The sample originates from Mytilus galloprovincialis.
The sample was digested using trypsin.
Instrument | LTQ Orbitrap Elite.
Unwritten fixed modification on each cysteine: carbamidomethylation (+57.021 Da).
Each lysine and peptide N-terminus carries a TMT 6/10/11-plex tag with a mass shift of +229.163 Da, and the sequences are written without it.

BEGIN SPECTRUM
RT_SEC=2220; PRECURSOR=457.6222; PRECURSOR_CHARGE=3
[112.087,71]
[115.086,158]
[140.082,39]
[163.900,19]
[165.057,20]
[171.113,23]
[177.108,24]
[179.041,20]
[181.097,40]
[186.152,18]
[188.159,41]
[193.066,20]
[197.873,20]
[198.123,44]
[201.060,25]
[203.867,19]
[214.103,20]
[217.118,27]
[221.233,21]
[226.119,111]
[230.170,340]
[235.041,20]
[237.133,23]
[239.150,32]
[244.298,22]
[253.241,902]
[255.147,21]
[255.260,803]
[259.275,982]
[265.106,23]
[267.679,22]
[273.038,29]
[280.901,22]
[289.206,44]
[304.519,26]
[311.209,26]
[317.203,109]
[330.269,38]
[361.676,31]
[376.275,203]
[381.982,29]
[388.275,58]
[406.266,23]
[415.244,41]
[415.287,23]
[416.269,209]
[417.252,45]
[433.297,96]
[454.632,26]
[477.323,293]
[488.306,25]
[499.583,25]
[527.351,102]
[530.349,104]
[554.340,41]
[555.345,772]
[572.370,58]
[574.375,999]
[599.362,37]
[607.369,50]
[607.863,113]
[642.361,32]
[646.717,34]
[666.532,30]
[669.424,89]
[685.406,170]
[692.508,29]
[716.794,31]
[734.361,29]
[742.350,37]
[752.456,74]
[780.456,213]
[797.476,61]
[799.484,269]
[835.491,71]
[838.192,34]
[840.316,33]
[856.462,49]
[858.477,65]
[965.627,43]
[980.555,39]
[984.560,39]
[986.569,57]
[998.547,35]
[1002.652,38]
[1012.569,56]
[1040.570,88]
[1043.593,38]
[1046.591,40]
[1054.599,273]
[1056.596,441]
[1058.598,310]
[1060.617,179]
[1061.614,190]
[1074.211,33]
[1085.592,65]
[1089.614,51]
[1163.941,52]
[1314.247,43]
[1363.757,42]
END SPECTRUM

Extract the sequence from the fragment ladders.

The precursor appears at m/z 457.6222 with charge 3+; its neutral mass is 1369.845 Da.

y ladder, read from the C-terminal end, beginning with water plus a proton (19.018):
y1 376.275: +357.257 = K(+229.16)
y2 477.323: +101.048 = T
y3 574.375: +97.052 = P
y5 799.484: +225.109 = possibly P + Q (order not shown)
What is left from the last y ion to MH+: 571.37 = a gap (residues unknown)

For the b series, read from the N-terminus and start from a proton (1.007):
b1 317.203: +316.196 = S with the terminal +229.16
b2 416.269: +99.066 = V
b3 572.370: +156.101 = R
b4 669.424: +97.054 = P
b5 797.476: +128.052 = Q
(MH+ - H2O) less the final b ion: 555.37 = a gap (residues unknown)

The assignment is SVRPQPTK, and calculation gives its mass as 1369.845 Da.

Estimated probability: 0.99
Fragment ions: 376.275 is y1+, 477.323 is y2+, 574.375 is y3+, 799.484 is y5+, 317.203 is b1+, 416.269 is b2+, 572.370 is b3+, 669.424 is b4+, 797.476 is b5+, 685.406 is y4-NH3+, 555.345 is b3-NH3+, 780.456 is b5-NH3+, 289.206 is a1+, 388.275 is a2+, 112.087 is imm. R-NH3, 230.170 is intact tag